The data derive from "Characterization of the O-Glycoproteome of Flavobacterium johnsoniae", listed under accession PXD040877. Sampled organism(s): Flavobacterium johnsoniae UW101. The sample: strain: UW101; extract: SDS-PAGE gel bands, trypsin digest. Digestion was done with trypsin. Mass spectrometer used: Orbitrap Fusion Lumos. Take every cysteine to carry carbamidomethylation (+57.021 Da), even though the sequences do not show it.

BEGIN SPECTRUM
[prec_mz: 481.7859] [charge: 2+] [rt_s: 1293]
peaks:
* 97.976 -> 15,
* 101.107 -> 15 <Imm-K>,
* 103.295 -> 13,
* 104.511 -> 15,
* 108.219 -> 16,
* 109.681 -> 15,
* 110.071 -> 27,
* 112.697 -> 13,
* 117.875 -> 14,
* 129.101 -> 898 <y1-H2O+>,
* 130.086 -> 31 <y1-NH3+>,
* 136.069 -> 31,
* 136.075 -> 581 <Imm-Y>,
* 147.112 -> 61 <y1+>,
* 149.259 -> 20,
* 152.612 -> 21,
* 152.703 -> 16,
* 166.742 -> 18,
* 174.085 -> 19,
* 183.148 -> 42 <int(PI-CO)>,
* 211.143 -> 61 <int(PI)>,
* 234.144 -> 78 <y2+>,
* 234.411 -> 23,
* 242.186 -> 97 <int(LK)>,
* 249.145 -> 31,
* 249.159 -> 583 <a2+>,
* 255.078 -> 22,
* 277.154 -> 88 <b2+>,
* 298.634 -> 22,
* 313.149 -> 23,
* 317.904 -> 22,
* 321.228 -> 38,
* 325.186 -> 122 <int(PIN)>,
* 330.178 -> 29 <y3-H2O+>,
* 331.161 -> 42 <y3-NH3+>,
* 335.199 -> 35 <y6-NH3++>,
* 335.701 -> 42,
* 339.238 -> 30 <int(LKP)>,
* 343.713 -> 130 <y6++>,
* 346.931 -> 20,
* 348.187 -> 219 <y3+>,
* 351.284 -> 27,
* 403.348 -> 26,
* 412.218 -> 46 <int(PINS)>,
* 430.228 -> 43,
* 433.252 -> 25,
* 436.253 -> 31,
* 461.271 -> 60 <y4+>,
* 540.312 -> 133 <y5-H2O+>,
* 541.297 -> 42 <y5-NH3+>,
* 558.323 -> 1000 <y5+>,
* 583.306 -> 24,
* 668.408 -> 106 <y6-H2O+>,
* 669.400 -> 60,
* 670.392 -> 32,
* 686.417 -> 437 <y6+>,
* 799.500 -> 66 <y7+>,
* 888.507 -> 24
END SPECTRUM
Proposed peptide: YLKPINSK (99%)
Molecular formula: C45H75N11O12
Calculated mass: 961.5597 Da
Mass error: -2.5 ppm
Matched intensity: 86%
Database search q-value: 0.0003
Neutral mass: 961.557 Da
Order not fixed by the main ion series: none